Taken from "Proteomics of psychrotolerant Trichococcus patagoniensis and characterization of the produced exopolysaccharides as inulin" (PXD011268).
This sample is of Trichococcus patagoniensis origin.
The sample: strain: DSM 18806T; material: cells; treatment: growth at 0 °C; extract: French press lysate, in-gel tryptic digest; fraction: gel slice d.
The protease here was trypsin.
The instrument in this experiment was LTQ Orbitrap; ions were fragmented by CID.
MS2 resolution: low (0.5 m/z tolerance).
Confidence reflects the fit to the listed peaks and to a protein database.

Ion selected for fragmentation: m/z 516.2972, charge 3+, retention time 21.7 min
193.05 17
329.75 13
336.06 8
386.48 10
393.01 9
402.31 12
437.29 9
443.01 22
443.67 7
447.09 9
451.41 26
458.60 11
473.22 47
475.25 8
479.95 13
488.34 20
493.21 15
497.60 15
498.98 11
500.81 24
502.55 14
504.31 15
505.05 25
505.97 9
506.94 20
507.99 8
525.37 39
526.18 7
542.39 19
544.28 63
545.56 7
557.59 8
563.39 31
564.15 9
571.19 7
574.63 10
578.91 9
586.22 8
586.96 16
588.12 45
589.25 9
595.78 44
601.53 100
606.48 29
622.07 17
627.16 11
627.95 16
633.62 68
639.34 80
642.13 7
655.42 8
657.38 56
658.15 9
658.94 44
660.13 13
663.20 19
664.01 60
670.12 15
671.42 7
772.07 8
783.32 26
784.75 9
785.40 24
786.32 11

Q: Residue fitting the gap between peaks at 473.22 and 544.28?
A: Observed 71.06, residue mass 71.04, matched to alanine (A).

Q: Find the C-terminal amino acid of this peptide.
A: That is arginine (R).

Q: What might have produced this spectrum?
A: GYDKAKVGALAANIR, confident, 99%

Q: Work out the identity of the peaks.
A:
m/z 402.31: y3
m/z 473.22: y4
m/z 544.28: y5
m/z 657.38: y6
m/z 785.40: y8
m/z 506.94: y10²⁺
m/z 542.39: y11²⁺
m/z 606.48: y12²⁺
m/z 664.01: y13²⁺
m/z 336.06: b3
m/z 663.20: b6
m/z 639.34: y6-H2O
m/z 447.09: b4-NH3
m/z 193.05: a2
m/z 443.01: y9²⁺ or y13³⁺
m/z 786.32: y8 isotope

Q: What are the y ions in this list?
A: y3, y4, y5, y6, y8, y10, y11, y12 and y13.

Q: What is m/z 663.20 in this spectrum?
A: The ion observed at m/z 663.20 is b6. It represents the first 6 residues (GYDKAK), charge 1+.

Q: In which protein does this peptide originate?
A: Large ribosomal subunit protein uL6 (rplF, A0A2T5IP81), residues 135 to 149.